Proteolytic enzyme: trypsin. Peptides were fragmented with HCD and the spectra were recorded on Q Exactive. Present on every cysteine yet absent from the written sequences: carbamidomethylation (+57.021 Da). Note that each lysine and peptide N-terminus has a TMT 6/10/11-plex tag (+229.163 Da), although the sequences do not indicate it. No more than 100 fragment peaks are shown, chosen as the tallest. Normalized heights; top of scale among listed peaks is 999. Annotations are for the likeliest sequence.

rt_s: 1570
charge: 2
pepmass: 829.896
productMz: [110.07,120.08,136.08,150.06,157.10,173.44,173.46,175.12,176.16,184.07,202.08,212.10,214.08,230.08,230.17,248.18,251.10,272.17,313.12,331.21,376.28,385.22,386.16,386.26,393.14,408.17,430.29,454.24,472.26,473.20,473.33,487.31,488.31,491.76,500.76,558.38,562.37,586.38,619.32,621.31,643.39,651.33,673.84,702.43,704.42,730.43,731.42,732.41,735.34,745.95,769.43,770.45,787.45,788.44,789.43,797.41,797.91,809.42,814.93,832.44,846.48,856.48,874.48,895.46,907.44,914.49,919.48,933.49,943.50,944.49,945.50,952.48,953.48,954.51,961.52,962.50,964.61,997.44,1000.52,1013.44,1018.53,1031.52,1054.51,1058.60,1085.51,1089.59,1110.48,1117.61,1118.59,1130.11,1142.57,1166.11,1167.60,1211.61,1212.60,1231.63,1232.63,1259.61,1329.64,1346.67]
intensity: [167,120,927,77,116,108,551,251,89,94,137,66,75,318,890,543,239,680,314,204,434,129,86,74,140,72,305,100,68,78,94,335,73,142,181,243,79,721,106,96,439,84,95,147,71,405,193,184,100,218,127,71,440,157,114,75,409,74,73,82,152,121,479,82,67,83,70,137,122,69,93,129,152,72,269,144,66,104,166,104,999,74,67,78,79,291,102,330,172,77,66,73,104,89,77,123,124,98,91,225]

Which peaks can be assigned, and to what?
150.06 -> y1+, 313.12 -> y2+, 331.21 -> b1+, 430.29 -> b2+, 487.31 -> b3+, 586.38 -> b4+, 643.39 -> b5+, 730.43 -> b6+, 787.45 -> b7+, 874.48 -> b8+, 961.52 -> b9+, 1018.53 -> b10+, 1117.61 -> b11+, 1231.63 -> b12+, 1346.67 -> b13+, 769.43 -> b7-H2O+, 856.48 -> b8-H2O+, 943.50 -> b9-H2O+, 1000.52 -> b10-H2O+, 1329.64 -> b13-NH3+, 558.38 -> a4+, 702.43 -> a6+, 184.07 -> internal GSG-H2O, 202.08 -> internal GSG, 393.14 -> internal NDY, 136.08 -> Y immonium, 230.17 -> cleaved tag, 1232.63 -> b12+ iso1

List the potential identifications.
TVGVGSGSSGVNDYM - 99%